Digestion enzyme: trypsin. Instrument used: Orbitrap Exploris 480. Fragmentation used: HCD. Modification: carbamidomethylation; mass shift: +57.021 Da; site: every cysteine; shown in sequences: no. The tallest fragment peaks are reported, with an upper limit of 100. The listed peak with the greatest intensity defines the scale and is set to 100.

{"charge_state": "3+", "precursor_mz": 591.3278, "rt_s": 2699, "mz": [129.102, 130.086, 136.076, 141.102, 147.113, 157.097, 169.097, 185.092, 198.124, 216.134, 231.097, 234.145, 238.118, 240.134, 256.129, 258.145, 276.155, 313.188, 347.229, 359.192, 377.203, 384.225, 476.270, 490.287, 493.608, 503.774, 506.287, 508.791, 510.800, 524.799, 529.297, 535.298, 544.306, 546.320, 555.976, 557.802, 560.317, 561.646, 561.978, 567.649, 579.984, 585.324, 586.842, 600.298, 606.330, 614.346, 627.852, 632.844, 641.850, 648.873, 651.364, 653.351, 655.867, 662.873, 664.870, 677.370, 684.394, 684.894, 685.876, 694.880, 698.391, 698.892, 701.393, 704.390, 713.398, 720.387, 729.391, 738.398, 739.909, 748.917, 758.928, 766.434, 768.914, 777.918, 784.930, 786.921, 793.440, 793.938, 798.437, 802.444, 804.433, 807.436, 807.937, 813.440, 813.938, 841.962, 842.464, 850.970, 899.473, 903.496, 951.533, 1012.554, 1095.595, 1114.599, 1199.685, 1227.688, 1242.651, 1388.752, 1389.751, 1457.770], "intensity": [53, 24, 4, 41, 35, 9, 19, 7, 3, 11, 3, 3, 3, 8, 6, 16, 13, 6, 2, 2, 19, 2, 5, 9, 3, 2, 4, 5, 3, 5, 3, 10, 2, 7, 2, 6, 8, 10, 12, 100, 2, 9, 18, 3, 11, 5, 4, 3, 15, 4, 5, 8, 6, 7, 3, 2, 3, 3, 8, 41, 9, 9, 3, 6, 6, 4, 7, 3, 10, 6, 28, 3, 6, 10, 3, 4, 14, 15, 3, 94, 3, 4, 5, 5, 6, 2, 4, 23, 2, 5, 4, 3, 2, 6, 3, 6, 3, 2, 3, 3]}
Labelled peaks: 147.11 y1; 276.16 y2; 377.20 y3; 490.29 y4; 653.35 y5; 766.43 y6; 903.50 y7; 586.84 y9++; 651.36 y10++; 1388.75 y11; 694.88 y11++; 758.93 y12++; 506.29 y12+++; 802.44 y13++; 535.30 y13+++; 850.97 y14++; 567.65 y14+++; 169.10 b2; 256.13 b3; 384.23 b4; 600.30 b6; 503.77 b9++; 560.32 b10++; 641.85 b11++; 698.39 b12++; 748.92 b13++; 813.44 b14++; 129.10 y1-H2O; 130.09 y1-NH3; 258.15 y2-H2O; 359.19 y3-H2O; 685.88 y11-H2O++; 793.44 y13-H2O++; 793.94 y13-NH3++; 841.96 y14-H2O++; 842.46 y14-NH3++; 238.12 b3-H2O; 632.84 b11-H2O++; 739.91 b13-H2O++; 804.43 b14-H2O++; 141.10 a2; 585.32 precursor-H2O+++; 157.10 int PS-CO; 185.09 int PS; 198.12 int SK-H2O; 216.13 int SK; 231.10 int TE; 313.19 int PSK; 136.08 imm(Y); 698.89 b12++ M+1; 813.94 b14++ M+1; 1389.75 y11 M+1
Suggested sequence: APSKSELRHLYLTEK
Confidence: 99%
Precursor error: -0.7 ppm
Intensity explained: 77%
Cleavages seen: 13 of 14
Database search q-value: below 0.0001
Measured neutral mass: 1770.962 Da
Residues the ladder does not order: L7-R8